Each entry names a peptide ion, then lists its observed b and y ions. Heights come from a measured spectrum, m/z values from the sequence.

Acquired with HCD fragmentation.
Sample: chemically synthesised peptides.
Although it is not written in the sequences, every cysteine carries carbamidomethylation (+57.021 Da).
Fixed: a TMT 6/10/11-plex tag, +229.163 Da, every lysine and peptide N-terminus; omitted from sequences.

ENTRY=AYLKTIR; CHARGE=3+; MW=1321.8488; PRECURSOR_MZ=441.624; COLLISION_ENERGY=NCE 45
m/e  int  Annotation
175.119  100.0  y1
288.203  12.0  y2
301.207  58.0  b1
373.758  1.0  y4²⁺
389.251  11.0  y3
430.300  2.0  y5²⁺
464.271  78.0  b2
467.810  25.0  b4²⁺
511.832  3.0  y6²⁺
518.334  4.0  b5²⁺
577.355  28.0  b3
746.509  2.0  y4

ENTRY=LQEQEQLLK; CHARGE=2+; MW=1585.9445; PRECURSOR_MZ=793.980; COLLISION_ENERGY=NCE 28
m/e  int  Annotation
343.254  63.0  b1
376.276  100.0  y1
471.313  37.0  b2
489.360  46.0  y2
600.355  36.0  b3
602.444  25.0  y3
728.414  29.0  b4
730.502  43.0  y4
857.457  39.0  b5
859.545  21.0  y5
985.515  26.0  b6
987.604  29.0  y6
1098.599  47.0  b7
1116.646  22.0  y7
1211.683  46.0  b8
1244.705  38.0  y8

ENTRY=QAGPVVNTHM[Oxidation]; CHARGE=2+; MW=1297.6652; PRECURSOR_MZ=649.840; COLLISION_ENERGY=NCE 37
m/e  int  Annotation
166.053  8.0  y1
303.112  28.0  y2
358.229  28.0  b1
404.160  7.0  y3
407.200  1.0  y7²⁺
429.266  24.0  b2
486.287  43.0  b3
518.203  4.0  y4
567.317  8.0  b9²⁺
583.340  8.0  b4
682.409  100.0  b5
781.477  62.0  b6
870.414  1.0  y8
895.520  66.0  b7
996.568  43.0  b8

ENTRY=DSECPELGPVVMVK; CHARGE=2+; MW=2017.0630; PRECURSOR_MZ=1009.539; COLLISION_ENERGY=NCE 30
m/e  int  Annotation
345.197  48.0  b1
376.276  100.0  y1
432.229  15.0  b2
475.344  48.0  y2
561.272  52.0  b3
606.385  65.0  y3
649.391  4.0  y10²⁺
705.453  34.0  y4
721.302  78.0  b4
729.406  4.0  y11²⁺
804.521  2.0  y5
818.355  4.0  b5
901.574  42.0  y6
947.398  60.0  b6
958.596  71.0  y7
1060.482  54.0  b7
1071.680  25.0  y8
1117.503  39.0  b8
1200.722  5.0  y9
1214.556  2.0  b9
1297.775  41.0  y10
1313.625  14.0  b10
1412.693  17.0  b11
1457.806  9.0  y11
1543.733  9.0  b12
1642.802  8.0  b13
1673.880  4.0  y13

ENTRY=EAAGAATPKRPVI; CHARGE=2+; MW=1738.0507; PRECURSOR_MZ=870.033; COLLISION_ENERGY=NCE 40
m/e  int  Annotation
359.213  100.0  b1
430.250  81.0  b2
484.324  12.0  y4
501.287  38.0  b3
558.308  36.0  b4
629.346  26.0  b5
690.930  15.0  y12²⁺
700.383  30.0  b6
706.425  38.0  b10²⁺
801.430  26.0  b7
804.485  13.0  b12²⁺
938.635  27.0  y6
1110.720  22.0  y8
1181.757  12.0  y9
1238.778  22.0  y10
1309.815  13.0  y11
1380.852  35.0  y12

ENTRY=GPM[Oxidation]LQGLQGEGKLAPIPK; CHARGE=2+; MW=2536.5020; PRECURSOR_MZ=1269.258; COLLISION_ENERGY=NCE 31
m/e  int  Annotation
287.192  3.0  b1
376.276  3.0  y1
473.328  100.0  y2
531.280  2.0  b3
586.413  1.0  y3
644.364  3.0  b4
683.465  39.0  y4
754.502  14.0  y5
772.422  5.0  b5
829.444  1.0  b6
835.969  3.0  b12²⁺
867.586  5.0  y6
883.551  2.0  y13²⁺
892.511  6.0  b13²⁺
928.029  17.0  b14²⁺
942.528  4.0  b7
947.580  2.0  y14²⁺
976.556  5.0  b15²⁺
1004.122  2.0  y15²⁺
1033.098  34.0  b16²⁺
1070.587  5.0  b8
1081.624  1.0  b17²⁺
1126.166  7.0  y17²⁺
1256.651  5.0  b10
1281.866  9.0  y8
1467.930  6.0  y10
1595.989  2.0  y11
1670.930  3.0  b12
1766.094  3.0  y13
1784.014  3.0  b13
1855.051  5.0  b14

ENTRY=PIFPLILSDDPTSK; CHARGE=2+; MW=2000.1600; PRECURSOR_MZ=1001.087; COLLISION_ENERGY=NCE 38
m/e  int  Annotation
327.223  5.0  b1
376.276  21.0  y1
440.307  86.0  b2
463.308  17.0  y2
564.355  4.0  y3
587.375  58.0  b3
661.408  100.0  y4
684.428  3.0  b4
776.435  11.0  y5
797.512  12.0  b5
891.462  3.0  y6
910.596  8.0  b6
978.494  6.0  y7
1023.680  3.0  b7
1091.578  5.0  y8
1204.662  2.0  y9
1225.739  2.0  b9
1340.766  5.0  b10
1414.799  5.0  y11

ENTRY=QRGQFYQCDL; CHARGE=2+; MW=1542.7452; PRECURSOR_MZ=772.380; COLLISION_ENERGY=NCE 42
m/e  int  Annotation
132.102  21.3  y1
247.129  38.3  y2
358.229  46.8  b1
407.159  21.3  y3
423.743  100.0  b5²⁺
505.274  76.6  b6²⁺
514.330  21.3  b2
569.304  72.4  b7²⁺
571.351  48.9  b3
649.319  10.6  b8²⁺
699.410  40.4  b4
706.833  44.7  b9²⁺
846.478  53.2  b5
1009.542  48.9  b6
1137.600  14.9  b7
1186.531  6.4  y9

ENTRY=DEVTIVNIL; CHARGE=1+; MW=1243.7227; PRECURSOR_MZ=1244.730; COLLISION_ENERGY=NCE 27
m/e  int  Annotation
345.197  9.0  b1
474.240  13.0  b2
573.308  31.0  b3
674.356  48.0  b4
787.440  93.0  b5
886.508  100.0  b6
1000.551  70.0  b7
1113.635  79.0  b8

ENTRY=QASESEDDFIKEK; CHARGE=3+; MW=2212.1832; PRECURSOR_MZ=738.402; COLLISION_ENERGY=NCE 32
m/e  int  Annotation
120.081  4.0  imm(F)
358.229  27.0  b1
376.276  19.0  y1
429.266  13.0  b2
431.792  11.0  y3²⁺
488.334  10.0  y4²⁺
505.318  14.0  y2
516.298  6.0  b3
561.868  100.0  y5²⁺
619.381  46.0  y6²⁺
645.341  11.0  b4
676.895  10.0  y7²⁺
741.416  2.0  y8²⁺
784.932  11.0  y9²⁺
849.454  3.0  y10²⁺
854.943  8.0  b11²⁺
861.415  4.0  b6
862.576  8.0  y3
892.970  9.0  y11²⁺
919.465  9.0  b12²⁺
928.488  22.0  y12²⁺
975.660  2.0  y4
976.442  14.0  b7
1091.469  23.0  b8
1122.729  2.0  y5
1238.537  3.0  b9
1351.621  2.0  b10